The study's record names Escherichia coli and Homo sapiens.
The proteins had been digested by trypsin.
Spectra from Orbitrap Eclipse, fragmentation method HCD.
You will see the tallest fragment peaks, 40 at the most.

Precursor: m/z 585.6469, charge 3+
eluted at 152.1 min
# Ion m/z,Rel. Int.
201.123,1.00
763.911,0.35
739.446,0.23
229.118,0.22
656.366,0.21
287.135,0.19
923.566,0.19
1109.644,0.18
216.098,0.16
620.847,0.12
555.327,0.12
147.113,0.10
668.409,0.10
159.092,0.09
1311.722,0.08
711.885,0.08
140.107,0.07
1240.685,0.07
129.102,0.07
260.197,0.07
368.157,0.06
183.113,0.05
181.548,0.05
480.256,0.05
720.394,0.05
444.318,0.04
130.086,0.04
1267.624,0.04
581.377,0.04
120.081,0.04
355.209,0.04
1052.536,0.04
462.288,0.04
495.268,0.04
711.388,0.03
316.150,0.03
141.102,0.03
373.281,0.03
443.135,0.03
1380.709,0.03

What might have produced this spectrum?
DLSQAMWK[Propionyl]ASHALIK
Estimated probability: 90%

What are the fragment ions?
y1-H2O 129.10 | y1-NH3 130.09 | y1 147.11 | immonium W 159.09 | a2 201.12 | int. SQ 216.10 | b2 229.12 | y2 260.20 | int. SQA 287.14 | b3 316.15 | y3 373.28 | y4 444.32 | y8^2+ 462.29 | int. K[Propionyl]ASH 480.26 | y9^2+ 555.33 | y5 581.38 | y10^2+ 620.85 | y11^2+ 656.37 | y6 668.41 | y12-H2O^2+ 711.39 | y12-NH3^2+ 711.89 | y12^2+ 720.39 | y7 739.45 | y13^2+ 763.91 | y8 923.57 | y9 1109.64 | y10 1240.69 | y11 1311.72

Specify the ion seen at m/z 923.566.
m/z 923.566 is y8: the last 8 residues (KASHALIK), charge 1+.